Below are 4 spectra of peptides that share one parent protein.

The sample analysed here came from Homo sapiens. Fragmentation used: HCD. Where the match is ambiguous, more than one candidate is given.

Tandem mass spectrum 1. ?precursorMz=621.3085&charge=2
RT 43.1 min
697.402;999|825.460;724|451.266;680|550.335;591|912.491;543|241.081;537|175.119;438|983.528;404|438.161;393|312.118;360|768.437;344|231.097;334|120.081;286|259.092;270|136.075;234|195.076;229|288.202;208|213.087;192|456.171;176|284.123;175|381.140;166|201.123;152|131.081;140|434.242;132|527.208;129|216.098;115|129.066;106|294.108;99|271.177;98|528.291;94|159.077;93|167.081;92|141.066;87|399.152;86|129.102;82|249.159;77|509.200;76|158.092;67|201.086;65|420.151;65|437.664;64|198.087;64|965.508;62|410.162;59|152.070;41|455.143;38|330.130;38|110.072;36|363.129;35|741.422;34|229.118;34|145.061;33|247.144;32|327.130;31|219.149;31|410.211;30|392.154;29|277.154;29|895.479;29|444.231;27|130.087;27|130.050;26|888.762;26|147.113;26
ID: EEASGAFVYLR
Reliability: 0.99
Labelled peaks: {"y1": 175.119, "y2": 288.202, "y3": 451.266, "y4": 550.335, "y5": 697.402, "y6": 768.437, "y7": 825.460, "y8": 912.491, "y9": 983.528, "b2": 259.092, "b3": 330.130, "y1-NH3": 158.092, "y2-NH3": 271.177, "y3-NH3": 434.242, "b2-H2O": 241.081, "b3-H2O": 312.118, "b4-H2O": 399.152, "b5-H2O": 456.171, "b6-H2O": 527.208, "a2": 231.097, "int(GA)": 129.066, "int(AS-CO)": 131.081, "int(AS-H2O)": 141.066, "int(SG)": 145.061, "int(AS)": 159.077, "int(ASG-H2O)": 198.087, "int(EA)": 201.086, "int(ASG)": 216.098, "int(FV-CO)": 219.149, "int(FV)": 247.144, "int(YL-CO)": 249.159, "int(YL)": 277.154, "F immonium": 120.081, "Y immonium": 136.075}

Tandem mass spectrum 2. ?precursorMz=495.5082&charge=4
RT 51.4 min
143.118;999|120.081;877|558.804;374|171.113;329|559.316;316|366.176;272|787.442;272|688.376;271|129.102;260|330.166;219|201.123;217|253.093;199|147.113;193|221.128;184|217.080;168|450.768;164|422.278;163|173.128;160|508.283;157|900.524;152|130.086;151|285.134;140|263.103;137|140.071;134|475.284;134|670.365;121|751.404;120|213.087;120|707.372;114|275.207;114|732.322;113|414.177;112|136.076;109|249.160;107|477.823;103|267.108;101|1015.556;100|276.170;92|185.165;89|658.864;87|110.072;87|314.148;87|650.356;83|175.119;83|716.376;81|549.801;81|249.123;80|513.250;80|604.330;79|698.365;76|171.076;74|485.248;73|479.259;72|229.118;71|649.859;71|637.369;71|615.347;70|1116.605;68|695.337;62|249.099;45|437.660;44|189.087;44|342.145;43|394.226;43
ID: GLETFDSLTDLVEHFKK
Reliability: 0.99
Labelled peaks: {"y1": 147.113, "y2": 275.207, "y3": 422.278, "y5": 688.376, "y6": 787.442, "y6^2": 394.226, "y7": 900.524, "y7^2": 450.768, "y8": 1015.556, "y8^2": 508.283, "y9": 1116.605, "y9^2": 558.804, "y10^2": 615.347, "y11^2": 658.864, "y12^2": 716.376, "b2": 171.113, "y1-H2O": 129.102, "y1-NH3": 130.086, "y5-H2O": 670.365, "y9-H2O^2": 549.801, "y11-H2O^2": 649.859, "y11-NH3^2": 650.356, "y12-H2O^2": 707.372, "b7-H2O": 732.322, "a2": 143.118, "int(SL-CO)": 173.128, "int(TD-CO)": 189.087, "int(SL)": 201.123, "int(TD)": 217.080, "int(TF-CO)": 221.128, "int(DL)": 229.118, "int(EH-H2O)": 249.099, "int(TF)": 249.123, "int(FD)": 263.103, "int(EH)": 267.108, "int(FK)": 276.170, "int(HF)": 285.134, "int(LTD)": 330.166, "int(VEH)": 366.176, "int(EHF)": 414.177, "int(LVEH)": 479.259, "H immonium": 110.072, "F immonium": 120.081}

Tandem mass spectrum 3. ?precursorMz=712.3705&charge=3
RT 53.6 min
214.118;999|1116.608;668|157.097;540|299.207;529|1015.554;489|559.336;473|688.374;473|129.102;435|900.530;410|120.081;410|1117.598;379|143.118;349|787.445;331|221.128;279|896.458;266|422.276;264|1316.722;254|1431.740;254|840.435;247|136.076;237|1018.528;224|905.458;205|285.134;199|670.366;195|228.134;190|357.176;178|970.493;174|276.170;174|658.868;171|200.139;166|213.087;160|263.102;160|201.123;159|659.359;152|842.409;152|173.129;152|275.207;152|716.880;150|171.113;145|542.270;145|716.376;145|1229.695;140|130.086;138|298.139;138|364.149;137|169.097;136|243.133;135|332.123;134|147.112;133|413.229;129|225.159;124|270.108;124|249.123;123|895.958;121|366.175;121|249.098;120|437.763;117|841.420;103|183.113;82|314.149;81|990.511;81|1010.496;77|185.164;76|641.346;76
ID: VGGLETFDSLTDLVEHFKK
Reliability: 0.99
Labelled peaks: {"y1": 147.112, "y2": 275.207, "y3": 422.276, "y4": 559.336, "y5": 688.374, "y6": 787.445, "y7": 900.530, "y8": 1015.554, "y9": 1116.608, "y10": 1229.695, "y11": 1316.722, "y11^2": 658.868, "y12": 1431.740, "y12^2": 716.376, "y14^2": 840.435, "y18^2": 1018.528, "b2": 157.097, "b3": 214.118, "y1-NH3": 130.086, "y5-H2O": 670.366, "y15-H2O^2": 895.958, "a2": 129.102, "int(GL-CO)": 143.118, "int(GL)": 171.113, "int(SL-CO)": 173.129, "int(SL-H2O)": 183.113, "int(SL)": 201.123, "int(TF-CO)": 221.128, "int(GGL)": 228.134, "int(LE)": 243.133, "int(TF)": 249.123, "int(FD)": 263.102, "int(FK)": 276.170, "int(HF)": 285.134, "int(GGLE)": 357.176, "int(TFD)": 364.149, "int(VEH)": 366.175, "int(HFK)": 413.229, "int(EHFK)": 542.270, "F immonium": 120.081, "y12^2 iso1": 716.880}

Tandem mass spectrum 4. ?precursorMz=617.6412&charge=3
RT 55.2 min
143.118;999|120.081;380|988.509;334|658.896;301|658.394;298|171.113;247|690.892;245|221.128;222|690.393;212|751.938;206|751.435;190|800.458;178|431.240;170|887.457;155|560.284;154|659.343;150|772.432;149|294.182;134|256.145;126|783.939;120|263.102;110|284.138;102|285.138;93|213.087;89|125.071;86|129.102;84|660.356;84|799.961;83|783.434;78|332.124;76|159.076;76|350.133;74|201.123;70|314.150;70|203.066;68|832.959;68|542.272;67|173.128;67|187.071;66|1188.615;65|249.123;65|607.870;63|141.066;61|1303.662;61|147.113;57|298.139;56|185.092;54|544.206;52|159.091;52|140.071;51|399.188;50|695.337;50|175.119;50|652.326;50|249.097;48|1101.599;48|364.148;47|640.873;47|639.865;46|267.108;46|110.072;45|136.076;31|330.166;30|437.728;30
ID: GLETFDSLTDLVEHFK
Reliability: 0.99
Labelled peaks: {"y1": 147.113, "y2": 294.182, "y3": 431.240, "y4": 560.284, "y5": 659.343, "y6": 772.432, "y7": 887.457, "y8": 988.509, "y9": 1101.599, "y10": 1188.615, "y11": 1303.662, "y11^2": 652.326, "b2": 171.113, "y1-H2O": 129.102, "y4-H2O": 542.272, "a2": 143.118, "int(SL-CO)": 173.128, "int(SL)": 201.123, "int(DS)": 203.066, "int(TF-CO)": 221.128, "int(EH-H2O)": 249.097, "int(TF)": 249.123, "int(FD)": 263.102, "int(EH)": 267.108, "int(LTD)": 330.166, "int(FDS-H2O)": 332.124, "int(FDS)": 350.133, "int(TFD)": 364.148, "H immonium": 110.072, "F immonium": 120.081}

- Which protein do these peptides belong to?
  Tyrosine-protein phosphatase non-receptor type 6 (PTPN6, P29350).

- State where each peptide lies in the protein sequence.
  VGGLETFDSLTDLVEHFKK (178-196), GLETFDSLTDLVEHFK (180-195), GLETFDSLTDLVEHFKK (180-196), EEASGAFVYLR (200-210).

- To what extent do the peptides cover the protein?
  The peptides cover 30 of the 595 residues, i.e. 5%.